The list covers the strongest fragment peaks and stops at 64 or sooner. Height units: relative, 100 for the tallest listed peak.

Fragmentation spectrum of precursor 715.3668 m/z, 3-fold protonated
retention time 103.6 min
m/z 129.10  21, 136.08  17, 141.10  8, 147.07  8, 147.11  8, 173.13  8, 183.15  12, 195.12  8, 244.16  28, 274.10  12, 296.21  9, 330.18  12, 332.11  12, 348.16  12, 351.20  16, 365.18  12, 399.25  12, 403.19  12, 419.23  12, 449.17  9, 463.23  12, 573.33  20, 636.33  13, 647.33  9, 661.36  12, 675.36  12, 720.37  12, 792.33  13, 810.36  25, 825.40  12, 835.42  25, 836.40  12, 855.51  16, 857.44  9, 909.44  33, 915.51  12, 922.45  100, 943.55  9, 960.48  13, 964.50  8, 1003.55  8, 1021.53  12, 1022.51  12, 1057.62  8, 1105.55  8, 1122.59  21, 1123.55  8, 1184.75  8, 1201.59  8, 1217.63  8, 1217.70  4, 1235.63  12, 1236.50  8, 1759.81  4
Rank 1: ISFDPSYVLTVSDFSELPK [very high]
PTMs: none
Precursor mass error: +2.8 ppm
Matched intensity: 51%
Cleavages seen: 10 of 18
Observed mass: 2143.079 Da
Order not fixed by the main ion series: I1-D4, P5-Y7, D13-F14, S15-L17
Labelled peaks:
m/z 129.10  21 <y1-H2O>, 136.08  17 <none>, 141.10  8 <none>, 147.07  8 <none>, 147.11  8 <y1>, 173.13  8 <a2>, 183.15  12 <none>, 195.12  8 <none>, 244.16  28 <y2>, 274.10  12 <none>, 296.21  9 <none>, 330.18  12 <b3-H2O>, 332.11  12 <none>, 348.16  12 <int PSY>, 351.20  16 <none>, 365.18  12 <none>, 399.25  12 <none>, 403.19  12 <none>, 419.23  12 <none>, 449.17  9 <none>, 463.23  12 <b4>, 573.33  20 <y5>, 636.33  13 <none>, 647.33  9 <none>, 661.36  12 <none>, 675.36  12 <none>, 720.37  12 <none>, 792.33  13 <none>, 810.36  25 <b7>, 825.40  12 <none>, 835.42  25 <y7>, 836.40  12 <none>, 855.51  16 <none>, 857.44  9 <none>, 909.44  33 <b8>, 915.51  12 <none>, 922.45  100 <y8>, 943.55  9 <none>, 960.48  13 <none>, 964.50  8 <none>, 1003.55  8 <none>, 1021.53  12 <y9>, 1022.51  12 <b9>, 1057.62  8 <none>, 1105.55  8 <b10-H2O>, 1122.59  21 <y10>, 1123.55  8 <b10>, 1184.75  8 <none>, 1201.59  8 <none>, 1217.63  8 <y11-H2O>, 1217.70  4 <none>, 1235.63  12 <y11>, 1236.50  8 <none>, 1759.81  4 <none>

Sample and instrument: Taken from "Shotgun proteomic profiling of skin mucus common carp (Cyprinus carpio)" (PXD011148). organism=Cyprinus carpio. Cleaved with trypsin. What were the spectra measured on? TripleTOF 5600.